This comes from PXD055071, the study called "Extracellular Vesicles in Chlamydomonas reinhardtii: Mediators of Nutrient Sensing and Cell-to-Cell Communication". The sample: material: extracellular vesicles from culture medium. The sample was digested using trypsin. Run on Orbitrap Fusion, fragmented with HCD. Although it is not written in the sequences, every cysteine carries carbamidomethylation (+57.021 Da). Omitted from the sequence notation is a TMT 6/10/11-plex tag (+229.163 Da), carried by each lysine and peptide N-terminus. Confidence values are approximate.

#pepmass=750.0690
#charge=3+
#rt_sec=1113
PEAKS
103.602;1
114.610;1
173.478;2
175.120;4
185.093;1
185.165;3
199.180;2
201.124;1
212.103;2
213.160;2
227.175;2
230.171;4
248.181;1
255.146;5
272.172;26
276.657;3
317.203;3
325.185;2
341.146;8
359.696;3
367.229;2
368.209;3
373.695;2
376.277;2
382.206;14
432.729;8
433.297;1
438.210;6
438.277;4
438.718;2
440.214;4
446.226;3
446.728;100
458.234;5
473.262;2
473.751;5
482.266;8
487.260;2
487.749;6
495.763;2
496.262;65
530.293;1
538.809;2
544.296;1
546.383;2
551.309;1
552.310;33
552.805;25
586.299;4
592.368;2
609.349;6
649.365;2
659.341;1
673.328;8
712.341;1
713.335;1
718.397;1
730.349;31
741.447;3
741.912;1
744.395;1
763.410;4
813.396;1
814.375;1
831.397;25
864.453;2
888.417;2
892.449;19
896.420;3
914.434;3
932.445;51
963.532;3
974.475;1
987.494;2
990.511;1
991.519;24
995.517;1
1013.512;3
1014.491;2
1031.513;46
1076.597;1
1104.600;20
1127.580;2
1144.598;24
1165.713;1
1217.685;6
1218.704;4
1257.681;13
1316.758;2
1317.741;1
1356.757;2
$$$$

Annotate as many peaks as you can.
y1 +R at 175.120; y2 +P at 272.172; y4 +GE at 458.234; y5 +Q at 586.299; y6 +S at 673.328; y7 +G at 730.349; y8 +T at 831.397; y9 +T at 932.445; y10 +V at 1031.513; y11 +I at 1144.598; y12 +L at 1257.681; y13 +V at 1356.757; b1 +H at 367.229; b3 +AN at 552.310; b3²⁺ at 276.657; b4 +P at 649.365; b4²⁺ at 325.185; b5 +N at 763.410; b5²⁺ at 382.206; b6 +E at 892.449; b6²⁺ at 446.728; b7 +V at 991.519; b7²⁺ at 496.262; b8 +L at 1104.600; b8²⁺ at 552.805; b9 +I at 1217.685; b9²⁺ at 609.349; b10 +V at 1316.758; y2-NH3 at 255.146; y7-H2O at 712.341; y8-NH3 at 814.375; y9-H2O at 914.434; y10-H2O at 1013.512; y10-NH3 at 1014.491; y11-NH3 at 1127.580; b5-NH3²⁺ at 373.695; b6-NH3²⁺ at 438.210; b7-H2O²⁺ at 487.260; b7-NH3²⁺ at 487.749; b8-NH3²⁺ at 544.296; a6 at 864.453; parent-NH3³⁺ at 744.395; int VL-CO at 185.165; int LI-CO at 199.180; int VT at 201.124; int NP at 212.103; int VL at 213.160; int LI at 227.175; int PNE at 341.146; int PNEV at 440.214; cleaved tag at 230.171

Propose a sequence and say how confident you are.
HANPNEVLIVTTGSQGEPR
Assignment confidence: firm, 99%